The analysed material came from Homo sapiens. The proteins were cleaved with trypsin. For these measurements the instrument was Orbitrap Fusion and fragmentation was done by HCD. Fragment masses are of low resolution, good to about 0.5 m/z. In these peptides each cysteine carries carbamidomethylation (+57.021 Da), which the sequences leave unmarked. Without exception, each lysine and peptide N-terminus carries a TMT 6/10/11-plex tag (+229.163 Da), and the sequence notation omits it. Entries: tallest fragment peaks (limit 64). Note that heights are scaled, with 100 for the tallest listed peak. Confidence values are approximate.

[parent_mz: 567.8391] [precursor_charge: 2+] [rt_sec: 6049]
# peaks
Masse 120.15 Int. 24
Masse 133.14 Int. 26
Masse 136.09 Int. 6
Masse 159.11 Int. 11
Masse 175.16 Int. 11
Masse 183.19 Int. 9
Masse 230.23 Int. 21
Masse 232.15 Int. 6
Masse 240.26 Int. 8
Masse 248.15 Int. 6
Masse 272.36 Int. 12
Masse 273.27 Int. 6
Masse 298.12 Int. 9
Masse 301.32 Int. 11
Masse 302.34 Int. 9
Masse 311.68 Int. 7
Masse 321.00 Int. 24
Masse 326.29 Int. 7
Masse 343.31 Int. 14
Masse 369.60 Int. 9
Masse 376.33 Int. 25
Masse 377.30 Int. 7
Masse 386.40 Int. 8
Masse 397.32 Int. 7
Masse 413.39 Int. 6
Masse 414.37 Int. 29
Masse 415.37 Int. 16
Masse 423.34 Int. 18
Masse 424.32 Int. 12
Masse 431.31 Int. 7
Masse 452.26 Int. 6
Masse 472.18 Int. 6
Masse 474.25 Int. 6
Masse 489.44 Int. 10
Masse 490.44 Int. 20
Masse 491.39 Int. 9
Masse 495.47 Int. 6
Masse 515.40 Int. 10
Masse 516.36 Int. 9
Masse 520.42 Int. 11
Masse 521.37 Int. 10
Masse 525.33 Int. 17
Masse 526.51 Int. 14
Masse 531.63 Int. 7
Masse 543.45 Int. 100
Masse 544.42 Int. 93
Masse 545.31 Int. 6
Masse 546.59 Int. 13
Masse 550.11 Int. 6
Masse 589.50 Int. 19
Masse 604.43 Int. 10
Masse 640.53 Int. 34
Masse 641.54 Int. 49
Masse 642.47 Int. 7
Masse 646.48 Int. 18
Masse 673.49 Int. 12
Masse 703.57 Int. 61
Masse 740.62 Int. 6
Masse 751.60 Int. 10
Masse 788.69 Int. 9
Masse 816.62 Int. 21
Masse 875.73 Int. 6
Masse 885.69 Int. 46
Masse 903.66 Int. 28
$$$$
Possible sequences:
1) IFVGGLSVN, 99%
Modifications: only the fixed ones
Theoretical neutral mass: 1133.6647 Da
Mass error: -1.0 ppm
Intensity explained: 32%
Bond coverage: 8 of 8
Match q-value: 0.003
Source protein: RNA-binding protein Musashi homolog 1 (MSI1, O43347)
Protein positions: 111-119
Taxon: Homo sapiens
Precursor neutral mass: 1133.664 Da
Specificity: one end was not made by the enzyme
Residues whose order the peaks leave open: none
Ions assigned: imm(F) (120.15); y1 (133.14); y2 (232.15); b1 (343.31); y4-H2O (414.37); y5 (489.44); b2 (490.44); b2 13C (491.39); b3 (589.50); b4 (646.48); b5 (703.57); b6 (816.62); a7 (875.73); b7-H2O (885.69); b7 (903.66)